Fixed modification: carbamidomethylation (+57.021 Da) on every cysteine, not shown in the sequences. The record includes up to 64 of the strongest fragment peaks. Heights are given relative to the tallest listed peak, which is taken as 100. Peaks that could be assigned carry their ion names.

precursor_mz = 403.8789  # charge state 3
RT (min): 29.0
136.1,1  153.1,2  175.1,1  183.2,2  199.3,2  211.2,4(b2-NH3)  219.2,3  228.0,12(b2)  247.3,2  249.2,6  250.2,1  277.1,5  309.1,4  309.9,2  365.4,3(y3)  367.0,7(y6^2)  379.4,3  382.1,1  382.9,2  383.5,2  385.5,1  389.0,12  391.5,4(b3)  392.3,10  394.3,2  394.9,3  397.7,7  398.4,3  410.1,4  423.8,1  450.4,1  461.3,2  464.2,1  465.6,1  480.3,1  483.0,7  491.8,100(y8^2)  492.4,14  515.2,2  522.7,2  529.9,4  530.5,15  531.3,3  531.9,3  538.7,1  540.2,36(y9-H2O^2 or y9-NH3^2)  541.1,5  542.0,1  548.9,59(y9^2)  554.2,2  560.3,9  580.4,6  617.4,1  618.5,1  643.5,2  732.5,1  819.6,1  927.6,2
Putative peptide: LNYSDHDVIK(+6.02)
ID confidence: confident
Other contenders: -
Chemical formula: C47[13C]6H82N14O18
Share of listed intensity explained: 57%
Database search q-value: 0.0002
Source protein: AP-2 complex subunit mu (Ap2m1, P84091)
Location: 411-420
Observed mass: 1208.615 Da

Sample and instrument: The sample was prepared from Mus musculus. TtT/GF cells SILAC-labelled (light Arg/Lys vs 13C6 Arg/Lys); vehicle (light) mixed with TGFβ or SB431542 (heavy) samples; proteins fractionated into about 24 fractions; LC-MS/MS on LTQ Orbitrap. Experimental condition: strain: TtT/GF; material: cultured cells; silac mix: vehicle (light) and TGFβ (heavy); fraction: fraction 9. Protein digestion was performed with trypsin. The instrument was LTQ Orbitrap. The fragment scans are low resolution (about ±0.5 m/z).